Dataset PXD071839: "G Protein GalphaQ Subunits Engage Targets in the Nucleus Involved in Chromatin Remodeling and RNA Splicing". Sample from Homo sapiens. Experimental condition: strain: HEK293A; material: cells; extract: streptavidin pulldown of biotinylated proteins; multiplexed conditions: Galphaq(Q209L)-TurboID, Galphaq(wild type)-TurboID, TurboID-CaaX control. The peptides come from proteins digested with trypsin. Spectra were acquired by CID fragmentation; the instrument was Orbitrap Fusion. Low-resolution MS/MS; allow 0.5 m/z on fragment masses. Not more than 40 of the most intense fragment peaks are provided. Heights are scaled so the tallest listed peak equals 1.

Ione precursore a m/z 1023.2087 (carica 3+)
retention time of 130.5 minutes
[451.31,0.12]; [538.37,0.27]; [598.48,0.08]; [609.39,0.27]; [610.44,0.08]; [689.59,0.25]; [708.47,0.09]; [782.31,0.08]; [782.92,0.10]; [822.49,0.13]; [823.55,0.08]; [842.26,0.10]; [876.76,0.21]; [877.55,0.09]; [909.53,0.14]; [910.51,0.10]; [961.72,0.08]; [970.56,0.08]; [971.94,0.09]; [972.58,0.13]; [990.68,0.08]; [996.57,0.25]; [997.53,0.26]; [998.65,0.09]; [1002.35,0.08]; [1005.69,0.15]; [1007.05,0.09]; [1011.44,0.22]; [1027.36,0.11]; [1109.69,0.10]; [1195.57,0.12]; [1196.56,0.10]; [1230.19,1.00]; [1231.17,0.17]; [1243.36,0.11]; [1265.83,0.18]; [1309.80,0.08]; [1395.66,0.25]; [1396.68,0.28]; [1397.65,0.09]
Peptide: [TMTpro]-MSGDLSSN[Deamidated]VTVSVTSSTISSNVASK[TMTpro] (confidence 55%); else [TMTpro]-MSGDLSSNVTVSVTSSTISSNVASK[TMTpro] selected as M+1 (confidence 15%)
A deamidated peptide is hard to tell from a heavier isotope of the unmodified one.
Measured neutral mass: 3066.604 Da
Fragment annotation (first sequence):
y(1): 451.31
y(2): 538.37
y(3): 609.39
y(3) isotope: 610.44
y(4): 708.47
b(13)-H2O++: 782.92
y(5): 822.49
y(5) isotope: 823.55
y(6): 909.53
y(6) isotope: 910.51
y(7): 996.57
y(8): 1109.69
b(22)++: 1230.19
b(23)++: 1265.83
b(11): 1396.68
b(11) isotope: 1397.65